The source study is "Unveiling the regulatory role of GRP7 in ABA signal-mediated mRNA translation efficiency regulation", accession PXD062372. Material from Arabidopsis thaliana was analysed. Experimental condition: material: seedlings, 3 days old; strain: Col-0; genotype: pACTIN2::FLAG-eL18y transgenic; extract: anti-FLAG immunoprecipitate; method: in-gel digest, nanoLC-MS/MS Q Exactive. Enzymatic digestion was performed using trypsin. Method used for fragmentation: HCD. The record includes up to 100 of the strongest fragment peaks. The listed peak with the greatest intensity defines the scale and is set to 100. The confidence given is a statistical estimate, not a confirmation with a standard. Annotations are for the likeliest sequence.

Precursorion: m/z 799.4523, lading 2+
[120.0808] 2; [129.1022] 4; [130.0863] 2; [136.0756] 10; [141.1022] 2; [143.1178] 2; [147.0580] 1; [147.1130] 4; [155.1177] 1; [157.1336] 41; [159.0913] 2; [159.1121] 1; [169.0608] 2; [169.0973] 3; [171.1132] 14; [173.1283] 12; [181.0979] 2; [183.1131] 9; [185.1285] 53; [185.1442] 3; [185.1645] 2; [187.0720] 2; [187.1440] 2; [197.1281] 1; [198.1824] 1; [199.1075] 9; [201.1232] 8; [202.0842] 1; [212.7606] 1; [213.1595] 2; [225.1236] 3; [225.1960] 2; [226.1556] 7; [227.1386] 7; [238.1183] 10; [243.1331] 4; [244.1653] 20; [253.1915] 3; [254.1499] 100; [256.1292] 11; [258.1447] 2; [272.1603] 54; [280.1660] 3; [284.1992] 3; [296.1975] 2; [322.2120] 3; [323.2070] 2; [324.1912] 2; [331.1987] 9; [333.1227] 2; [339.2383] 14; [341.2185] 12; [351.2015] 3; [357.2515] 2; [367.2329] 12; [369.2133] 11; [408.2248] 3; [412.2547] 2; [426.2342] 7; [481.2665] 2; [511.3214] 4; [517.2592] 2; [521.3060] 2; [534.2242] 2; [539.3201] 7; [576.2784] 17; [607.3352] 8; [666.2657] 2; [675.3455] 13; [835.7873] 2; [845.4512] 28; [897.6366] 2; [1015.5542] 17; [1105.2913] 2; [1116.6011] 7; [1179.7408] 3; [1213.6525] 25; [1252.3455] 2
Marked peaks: 147.1130 = y1 +K | 244.1653 = y2 +P | 331.1987 = y3 +S | 576.2784 = y5 +C(+71.04)A | 675.3455 = y6 +V | 845.4512 = y8 +GI | 1015.5542 = y10 +GL | 1116.6011 = y11 +T | 1213.6525 = y12 +P | 607.3352 = y12 2+ | 185.1285 = b2 +AL | 272.1603 = b3 +S | 129.1022 = y1-H2O | 130.0863 = y1-NH3 | 226.1556 = y2-H2O | 227.1386 = y2-NH3 | 254.1499 = b3-H2O | 367.2329 = b4-H2O | 157.1336 = a2 | 143.1178 = int GL-CO | 171.1132 = int GL | 173.1283 = int LS-CO | 181.0979 = int PT-H2O | 183.1131 = int LS-H2O | 185.1645 = int IV-CO | 199.1075 = int PT | 201.1232 = int LS | 213.1595 = int IV | 238.1183 = int PTG-H2O | 256.1292 = int PTG | 333.1227 = int C(+71.04)AS | 341.2185 = int GLGI | 369.2133 = int LPTG | 426.2342 = int PTGLG | 539.3201 = int PTGLGI
Suggested sequence: ALSLPTGLGIVC(+71.04)ASPK
P(correct): 75%
Precursor neutral mass: 1596.890 Da